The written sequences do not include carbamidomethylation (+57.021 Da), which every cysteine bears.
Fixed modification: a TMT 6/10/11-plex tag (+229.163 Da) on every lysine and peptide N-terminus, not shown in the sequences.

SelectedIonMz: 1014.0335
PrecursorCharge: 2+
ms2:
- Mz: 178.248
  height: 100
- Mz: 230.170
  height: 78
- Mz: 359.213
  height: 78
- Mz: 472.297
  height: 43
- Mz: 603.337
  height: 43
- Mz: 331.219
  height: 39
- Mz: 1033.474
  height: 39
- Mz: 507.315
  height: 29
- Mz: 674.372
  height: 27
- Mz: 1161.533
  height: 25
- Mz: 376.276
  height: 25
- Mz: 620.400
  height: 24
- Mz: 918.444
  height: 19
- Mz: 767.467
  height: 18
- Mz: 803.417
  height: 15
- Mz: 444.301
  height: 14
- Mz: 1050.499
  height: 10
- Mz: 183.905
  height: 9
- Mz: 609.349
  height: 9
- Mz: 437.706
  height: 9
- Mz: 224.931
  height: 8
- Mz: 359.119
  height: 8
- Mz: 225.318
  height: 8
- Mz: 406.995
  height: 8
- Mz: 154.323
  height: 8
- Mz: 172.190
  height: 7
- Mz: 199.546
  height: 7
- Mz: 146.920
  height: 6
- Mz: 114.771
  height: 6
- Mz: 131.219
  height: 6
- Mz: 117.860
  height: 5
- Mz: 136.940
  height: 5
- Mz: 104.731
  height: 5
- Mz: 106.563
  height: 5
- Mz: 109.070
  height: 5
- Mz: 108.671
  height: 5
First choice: EIMAEDDQVFLMK (confidence 0.99)
Precursor mass error: +0.2 ppm; Cleavages seen: 12 of 12; Organism: Homo sapiens; Neutral mass: 2026.052 Da
Peak annotations: 230.170 -> whole tag | 331.219 -> a1 | 359.119 -> int DDQ | 359.213 -> b1 | 376.276 -> y1 | 444.301 -> a2 | 472.297 -> b2 | 507.315 -> y2 | 603.337 -> b3 | 620.400 -> y3 | 674.372 -> b4 | 767.467 -> y4 | 803.417 -> b5 | 918.444 -> b6 | 1033.474 -> b7 | 1161.533 -> b8

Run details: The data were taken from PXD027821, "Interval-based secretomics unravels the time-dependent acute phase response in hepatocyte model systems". This sample is of Homo sapiens origin. Secretomes dried, processed by SP3, digested with trypsin/LysC, TMT-labelled, pooled, high-pH reversed-phase fractionated into 8 fractions; nanoLC C18 50 cm, DDA on Q Exactive Plus or Orbitrap Fusion Lumos. Conditions of this sample: material: secretome (cell culture supernatant). Digestion: trypsin.